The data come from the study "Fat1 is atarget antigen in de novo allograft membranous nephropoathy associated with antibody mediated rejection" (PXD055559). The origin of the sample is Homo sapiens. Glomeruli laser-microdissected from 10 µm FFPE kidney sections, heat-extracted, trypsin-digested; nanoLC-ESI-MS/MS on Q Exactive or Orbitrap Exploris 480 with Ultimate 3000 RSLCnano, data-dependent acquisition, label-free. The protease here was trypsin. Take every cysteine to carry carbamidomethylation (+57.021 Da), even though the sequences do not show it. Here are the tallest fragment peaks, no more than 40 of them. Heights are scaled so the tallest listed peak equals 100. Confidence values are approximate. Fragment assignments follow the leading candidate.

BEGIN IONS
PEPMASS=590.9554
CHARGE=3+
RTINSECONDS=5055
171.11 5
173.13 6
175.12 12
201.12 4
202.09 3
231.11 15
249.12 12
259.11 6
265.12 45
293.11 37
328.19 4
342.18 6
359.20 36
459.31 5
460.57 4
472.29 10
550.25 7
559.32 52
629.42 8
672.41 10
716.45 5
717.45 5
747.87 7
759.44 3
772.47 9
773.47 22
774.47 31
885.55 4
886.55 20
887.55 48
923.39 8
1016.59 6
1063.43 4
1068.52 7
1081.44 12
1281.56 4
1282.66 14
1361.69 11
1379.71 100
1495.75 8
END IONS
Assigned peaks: 175.12 y1, 359.20 y3, 472.29 y4, 559.32 y5, 672.41 y6, 759.44 y7, 1068.52 y10, 1282.66 y12, 1379.71 y13, 460.57 y13^3+, 747.87 y14^2+, 342.18 y3-17, 1361.69 y13-18, 259.11 b2-18, 1081.44 b10-18, 1281.56 b12-18, 249.12 a2, 173.13 int SL-28, 201.12 int SL, 550.25 int PTITD[Cation:Na]
Proposed sequence: EFDPTITDASLSLPSR + a sodium ion in place of a proton (+21.982 Da) (site open), 0.90
Protein: Caldesmon (CALD1, Q05682)
Protein positions: 120-135